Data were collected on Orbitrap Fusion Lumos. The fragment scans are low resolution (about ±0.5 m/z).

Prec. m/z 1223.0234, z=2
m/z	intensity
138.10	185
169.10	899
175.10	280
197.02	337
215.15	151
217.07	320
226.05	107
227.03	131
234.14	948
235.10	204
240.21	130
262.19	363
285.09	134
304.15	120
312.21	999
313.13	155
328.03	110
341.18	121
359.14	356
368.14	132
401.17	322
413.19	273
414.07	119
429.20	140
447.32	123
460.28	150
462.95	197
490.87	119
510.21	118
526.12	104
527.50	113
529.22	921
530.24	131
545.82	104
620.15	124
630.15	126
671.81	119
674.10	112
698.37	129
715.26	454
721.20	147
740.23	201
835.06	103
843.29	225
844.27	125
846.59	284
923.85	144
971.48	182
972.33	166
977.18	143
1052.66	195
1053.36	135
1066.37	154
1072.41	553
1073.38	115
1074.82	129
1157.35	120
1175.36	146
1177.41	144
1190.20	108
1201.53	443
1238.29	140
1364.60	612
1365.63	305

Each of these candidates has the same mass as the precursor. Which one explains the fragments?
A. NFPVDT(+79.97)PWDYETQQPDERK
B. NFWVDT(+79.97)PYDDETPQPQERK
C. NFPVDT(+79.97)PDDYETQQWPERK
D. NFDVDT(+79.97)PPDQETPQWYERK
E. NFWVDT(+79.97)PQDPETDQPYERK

C: NFPVDT(+79.97)PDDYETQQWPERK. Series b and y, matched ions: 3 for A, 3 for B, 11 for C, 3 for D and 2 for E.

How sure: very strong
Identified fragments: 234.14 a2, 262.19 b2, 285.09 y2-H2O, 341.18 b3-H2O, 359.14 b3, 529.22 y4, 530.24 y4 isotope, 698.37 y5-NH3, 715.26 y5, 740.23 y11++, 843.29 y6, 844.27 y6 isotope, 846.59 y13++, 971.48 y7, 1053.36 a9, 1072.41 y8, 1073.38 y8 isotope, 1201.53 y9, 1364.60 y10, 1365.63 y10 isotope